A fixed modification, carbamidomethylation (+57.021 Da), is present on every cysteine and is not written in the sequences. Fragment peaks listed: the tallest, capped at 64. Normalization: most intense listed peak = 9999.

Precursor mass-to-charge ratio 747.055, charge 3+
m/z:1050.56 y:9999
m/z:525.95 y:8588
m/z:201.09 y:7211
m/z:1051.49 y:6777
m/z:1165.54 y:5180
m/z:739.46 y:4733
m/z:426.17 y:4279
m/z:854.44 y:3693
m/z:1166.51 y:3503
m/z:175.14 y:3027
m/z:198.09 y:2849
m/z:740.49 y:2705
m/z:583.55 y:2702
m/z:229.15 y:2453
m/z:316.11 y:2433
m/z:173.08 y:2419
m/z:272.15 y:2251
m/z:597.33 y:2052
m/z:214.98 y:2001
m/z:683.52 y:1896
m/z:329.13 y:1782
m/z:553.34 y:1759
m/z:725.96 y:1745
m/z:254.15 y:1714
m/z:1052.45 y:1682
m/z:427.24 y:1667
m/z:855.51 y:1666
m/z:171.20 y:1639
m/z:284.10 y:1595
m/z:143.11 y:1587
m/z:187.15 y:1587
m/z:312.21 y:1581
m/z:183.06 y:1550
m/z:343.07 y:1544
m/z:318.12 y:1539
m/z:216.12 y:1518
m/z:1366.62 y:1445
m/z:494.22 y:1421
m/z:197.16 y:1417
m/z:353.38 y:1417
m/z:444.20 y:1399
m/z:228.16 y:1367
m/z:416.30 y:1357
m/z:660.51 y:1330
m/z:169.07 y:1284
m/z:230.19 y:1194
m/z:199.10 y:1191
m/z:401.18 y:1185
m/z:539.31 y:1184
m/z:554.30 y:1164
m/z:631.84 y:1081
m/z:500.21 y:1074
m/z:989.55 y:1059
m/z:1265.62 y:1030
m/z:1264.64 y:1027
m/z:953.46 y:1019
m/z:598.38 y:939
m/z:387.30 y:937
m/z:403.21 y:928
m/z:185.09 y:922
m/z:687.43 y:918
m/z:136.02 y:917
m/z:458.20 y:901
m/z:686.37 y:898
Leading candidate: DLNTLFGITVDPVDWHIQR 99%
Mods: none | Elemental formula: C102H155N27O30 | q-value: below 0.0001 | Protein match: Coproporphyrinogen III oxidase (hemY, I7FCD0) | Organism: Mycolicibacterium smegmatis
Fragment ions:
m/z:1050.56 y:9999 ann:y8
m/z:525.95 y:8588 ann:y8++
m/z:201.09 y:7211 ann:a2
m/z:1051.49 y:6777 ann:y8 iso1
m/z:1165.54 y:5180 ann:y9
m/z:739.46 y:4733 ann:y5
m/z:426.17 y:4279 ann:b4-H2O
m/z:854.44 y:3693 ann:y6
m/z:1166.51 y:3503 ann:y9 iso1
m/z:175.14 y:3027 ann:y1
m/z:198.09 y:2849 ann:unassigned
m/z:740.49 y:2705 ann:y5 iso1
m/z:583.55 y:2702 ann:y9++
m/z:229.15 y:2453 ann:b2
m/z:316.11 y:2433 ann:unassigned
m/z:173.08 y:2419 ann:unassigned
m/z:272.15 y:2251 ann:unassigned
m/z:597.33 y:2052 ann:unassigned
m/z:214.98 y:2001 ann:unassigned
m/z:683.52 y:1896 ann:y11++
m/z:329.13 y:1782 ann:unassigned
m/z:553.34 y:1759 ann:y4
m/z:725.96 y:1745 ann:unassigned
m/z:254.15 y:1714 ann:unassigned
m/z:1052.45 y:1682 ann:unassigned
m/z:427.24 y:1667 ann:unassigned
m/z:855.51 y:1666 ann:y6 iso1
m/z:171.20 y:1639 ann:unassigned
m/z:284.10 y:1595 ann:unassigned
m/z:143.11 y:1587 ann:unassigned
m/z:187.15 y:1587 ann:unassigned
m/z:312.21 y:1581 ann:unassigned
m/z:183.06 y:1550 ann:unassigned
m/z:343.07 y:1544 ann:b3
m/z:318.12 y:1539 ann:unassigned
m/z:216.12 y:1518 ann:unassigned
m/z:1366.62 y:1445 ann:unassigned
m/z:494.22 y:1421 ann:unassigned
m/z:197.16 y:1417 ann:unassigned
m/z:353.38 y:1417 ann:unassigned
m/z:444.20 y:1399 ann:b4
m/z:228.16 y:1367 ann:unassigned
m/z:416.30 y:1357 ann:y3
m/z:660.51 y:1330 ann:unassigned
m/z:169.07 y:1284 ann:unassigned
m/z:230.19 y:1194 ann:unassigned
m/z:199.10 y:1191 ann:unassigned
m/z:401.18 y:1185 ann:unassigned
m/z:539.31 y:1184 ann:b5-H2O
m/z:554.30 y:1164 ann:unassigned
m/z:631.84 y:1081 ann:unassigned
m/z:500.21 y:1074 ann:unassigned
m/z:989.55 y:1059 ann:unassigned
m/z:1265.62 y:1030 ann:y10 iso1
m/z:1264.64 y:1027 ann:y10
m/z:953.46 y:1019 ann:y7
m/z:598.38 y:939 ann:unassigned
m/z:387.30 y:937 ann:unassigned
m/z:403.21 y:928 ann:unassigned
m/z:185.09 y:922 ann:unassigned
m/z:687.43 y:918 ann:b6-NH3
m/z:136.02 y:917 ann:unassigned
m/z:458.20 y:901 ann:unassigned
m/z:686.37 y:898 ann:b6-H2O

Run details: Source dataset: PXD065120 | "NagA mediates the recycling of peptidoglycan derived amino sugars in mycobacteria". Sample species: Mycolicibacterium smegmatis. Conditions of this sample: material: whole cells; medium: Middlebrook 7H9; time: mid-exponential phase (OD600 0.8); genotype: nagA deletion mutant. For digestion, trypsin was used. Data acquired on Orbitrap Fusion. Fragment masses are of low resolution, good to about 0.5 m/z.